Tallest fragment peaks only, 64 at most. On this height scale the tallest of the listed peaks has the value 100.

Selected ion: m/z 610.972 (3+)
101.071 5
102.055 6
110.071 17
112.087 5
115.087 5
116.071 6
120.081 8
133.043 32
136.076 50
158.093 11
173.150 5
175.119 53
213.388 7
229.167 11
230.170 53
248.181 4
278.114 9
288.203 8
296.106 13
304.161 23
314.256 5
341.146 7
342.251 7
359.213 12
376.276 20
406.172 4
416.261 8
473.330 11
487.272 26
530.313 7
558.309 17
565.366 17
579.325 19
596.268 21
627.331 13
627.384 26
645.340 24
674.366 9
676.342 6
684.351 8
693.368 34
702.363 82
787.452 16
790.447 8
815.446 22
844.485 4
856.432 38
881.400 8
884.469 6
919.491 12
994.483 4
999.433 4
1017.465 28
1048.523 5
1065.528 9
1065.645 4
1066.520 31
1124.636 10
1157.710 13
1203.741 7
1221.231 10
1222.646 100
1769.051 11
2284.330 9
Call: (tmt)-EQASGLC(cam)YNYQIR (99%)
PTMs: a TMT 6/10/11-plex tag on the N-terminus and carbamidomethylation on C7 | Molecular formula: C76[13C]4H124N21[15N]O25S | Calculated mass: 1829.8933 Da | Bond coverage: 12 of 12 | Taxon: Homo sapiens
Fragment matches:
y1	175.119
y2	288.203
y3	416.261
y4	579.325
y5	693.368
y6	856.432
b1	359.213
b2	487.272
b3	558.309
b4	645.340
b5	702.363
b6	815.446
y1-NH3	158.093
y5-NH3	676.342
y7-NH3	999.433
b4-H2O	627.331
b5-H2O	684.351
a3	530.313
a5	674.366
a6	787.452
internal YN	278.114
internal NYQ	406.172
immonium Q	101.071
immonium E	102.055
immonium R-NH3	112.087
immonium C(cam)	133.043
immonium Y	136.076
tag ion	230.170

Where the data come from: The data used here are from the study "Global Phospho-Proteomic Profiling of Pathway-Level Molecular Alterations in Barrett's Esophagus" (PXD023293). This one is from Homo sapiens. Sample details: material: esophageal biopsy; multiplexed: Barrett's esophagus, paired adjacent normal and non-Barrett's control biopsies. Digestion: trypsin. Measured on Q Exactive HF-X. The software merged each recognised isotope cluster into one peak at charge 1.